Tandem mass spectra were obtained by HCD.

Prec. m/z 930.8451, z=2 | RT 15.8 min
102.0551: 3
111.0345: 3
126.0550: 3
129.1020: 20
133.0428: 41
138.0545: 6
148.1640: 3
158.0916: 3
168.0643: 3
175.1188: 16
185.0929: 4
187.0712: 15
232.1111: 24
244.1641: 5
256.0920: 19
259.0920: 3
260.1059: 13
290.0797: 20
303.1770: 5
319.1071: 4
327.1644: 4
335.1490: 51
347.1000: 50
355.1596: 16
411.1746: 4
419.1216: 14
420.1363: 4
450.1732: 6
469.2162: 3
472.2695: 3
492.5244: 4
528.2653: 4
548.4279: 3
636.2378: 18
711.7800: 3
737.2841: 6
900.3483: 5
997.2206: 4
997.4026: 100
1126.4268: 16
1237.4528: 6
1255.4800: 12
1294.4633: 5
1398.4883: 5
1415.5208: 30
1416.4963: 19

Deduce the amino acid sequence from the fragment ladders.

The neutral mass of the precursor (m/z 930.8451, 2+) is 1859.676 Da.

y series, read from the C-terminus, beginning at water plus a proton (19.018):
y1 175.1188: +156.1010 = R
y2 335.1490: +160.0302 = C(+57.02)
y3 450.1732: +115.0242 = D
y 636.2378: +186.0646 = a gap (could be W, or A + D, or E + G, in either order)
y 737.2841: +101.0463 = T
y 900.3483: +163.0642 = Y
y 997.4026: +97.0543 = P
y 1126.4268: +129.0242 = E
y 1255.4800: +129.0532 = E
y 1415.5208: +160.0408 = C(+57.02)
Spacing between the final y ion and MH+: 445.16 = a gap, left open

Here is the b series, read from the N-terminus and starting from a proton (1.007):
b 187.0712: +186.0639 = a gap (could be W, or A + D, or E + G, in either order)
b 347.1000: +160.0288 = C(+57.02)

Given the precursor mass, the b ion at 347.1000 and the y ion at 1415.5208 break bonds that are 99.07 apart: V

The steps fix <gap 186.0639>C[+57.0215]VC[+57.0215]EEPYT<gap 186.0646>DC[+57.0215]R, where a mass stands for residues that they leave open.

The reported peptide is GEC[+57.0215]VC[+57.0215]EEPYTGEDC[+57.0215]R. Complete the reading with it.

GE accounts for the 186.0639 gap (calc. 186.064).
GE accounts for the 186.0646 gap (calc. 186.064).
Its calculated mass is 1859.676 Da, and the precursor gives 1859.676.

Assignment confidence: 99%
Ions assigned: 102.0551 [Imm-E], 133.0428 [Imm-C(cam)], 158.0916 [y1-NH3], 175.1188 [y1], 187.0712 [b2], 232.1111 [int. C[+57.0215]V-CO], 259.0920 [int. EE], 260.1059 [int. C[+57.0215]V], 290.0797 [int. EC[+57.0215]], 319.1071 [a3], 335.1490 [y2], 347.1000 [b3], 419.1216 [int. C[+57.0215]EE], 420.1363 [int. C[+57.0215]VC[+57.0215]], 450.1732 [y3], 636.2378 [y5], 737.2841 [y6], 900.3483 [y7], 997.4026 [y8], 1126.4268 [y9], 1255.4800 [y10], 1398.4883 [y11-NH3], 1415.5208 [y11]